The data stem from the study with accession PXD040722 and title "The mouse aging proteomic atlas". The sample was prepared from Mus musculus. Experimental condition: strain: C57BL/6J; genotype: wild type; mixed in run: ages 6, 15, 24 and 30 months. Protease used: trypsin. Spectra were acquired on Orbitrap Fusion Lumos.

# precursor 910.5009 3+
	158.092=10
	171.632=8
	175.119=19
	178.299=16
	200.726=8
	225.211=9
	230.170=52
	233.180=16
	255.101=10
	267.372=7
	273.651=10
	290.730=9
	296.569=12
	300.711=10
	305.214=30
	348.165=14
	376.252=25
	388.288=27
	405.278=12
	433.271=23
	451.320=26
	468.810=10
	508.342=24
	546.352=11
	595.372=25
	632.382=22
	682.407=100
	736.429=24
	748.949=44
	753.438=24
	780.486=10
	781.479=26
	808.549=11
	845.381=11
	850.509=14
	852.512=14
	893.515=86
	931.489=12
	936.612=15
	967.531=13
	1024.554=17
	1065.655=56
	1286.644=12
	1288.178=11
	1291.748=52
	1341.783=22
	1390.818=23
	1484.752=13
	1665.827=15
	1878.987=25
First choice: [+304.2071]-AK[+304.2071]QEPEVNGGSGDAVSSGK[+304.2071] (confident)
Modifications: a TMTpro tag on the N-terminus, a TMTpro tag on K2 and a TMTpro tag on K19
Chemical formula: C97[13C]21H196N26[15N]6O40
Monoisotopic mass: 2728.4813 Da
Precursor error: -0.2 ppm
Cleavages seen: 14 of 18
Taxon: Mus musculus
Order not shown by the fragments: P5-E6, N8-S11
Marked peaks: 451.320 is y1, 508.342 is y2, 595.372 is y3, 682.407 is y4, 781.479 is y5, 852.512 is y6, 967.531 is y7, 1024.554 is y8, 376.252 is b1, 808.549 is b2, 936.612 is b3, 468.810 is b3^2, 1065.655 is b4, 1291.748 is b6, 1390.818 is b7, 305.214 is whole tag